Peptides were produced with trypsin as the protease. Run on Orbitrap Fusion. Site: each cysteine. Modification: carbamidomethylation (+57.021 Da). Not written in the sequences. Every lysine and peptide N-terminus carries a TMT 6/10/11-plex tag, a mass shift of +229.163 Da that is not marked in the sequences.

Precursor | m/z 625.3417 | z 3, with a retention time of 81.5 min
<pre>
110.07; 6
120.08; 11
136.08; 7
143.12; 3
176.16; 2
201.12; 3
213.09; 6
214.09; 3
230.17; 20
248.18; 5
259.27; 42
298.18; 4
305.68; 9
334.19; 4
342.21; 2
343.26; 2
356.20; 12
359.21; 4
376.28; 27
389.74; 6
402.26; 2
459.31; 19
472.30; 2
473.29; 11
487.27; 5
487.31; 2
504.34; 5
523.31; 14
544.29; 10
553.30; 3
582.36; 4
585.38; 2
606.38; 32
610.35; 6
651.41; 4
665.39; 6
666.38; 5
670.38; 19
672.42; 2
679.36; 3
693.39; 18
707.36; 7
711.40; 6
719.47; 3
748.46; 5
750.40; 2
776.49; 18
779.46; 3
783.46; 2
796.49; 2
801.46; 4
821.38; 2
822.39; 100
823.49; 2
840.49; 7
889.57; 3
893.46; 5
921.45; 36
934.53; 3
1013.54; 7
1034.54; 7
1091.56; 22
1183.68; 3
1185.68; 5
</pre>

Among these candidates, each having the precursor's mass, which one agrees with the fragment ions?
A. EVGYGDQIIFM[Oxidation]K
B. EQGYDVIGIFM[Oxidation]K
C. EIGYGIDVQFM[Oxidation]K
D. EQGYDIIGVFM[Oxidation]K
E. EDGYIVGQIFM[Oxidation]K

Answer: B
Ion matches (b and y): 6 for A, 12 for B, 5 for C, 8 for D and 6 for E.

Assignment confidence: 99%
Annotation:
822.39 b5
921.45 b6
606.38 y3-CH4SO
376.28 y1
1091.56 b8
230.17 tag ion
459.31 y2-CH4SO
670.38 y3
776.49 y5-CH4SO
523.31 y2
120.08 F immonium
544.29 b3
136.08 Y immonium
1034.54 b7
707.36 b4
840.49 y5
487.27 b2
893.46 a6
359.21 b1
719.47 y4-CH4SO
679.36 a4
889.57 y6-CH4SO
Another precursor seems to contribute: IELSEPDLPFQK, 3+, precursor 625.36. Ions: b2 472.30, y2 504.34, b3 585.38, y3 651.41, b4 672.42, y4 748.46, b5 801.46, b7 1013.54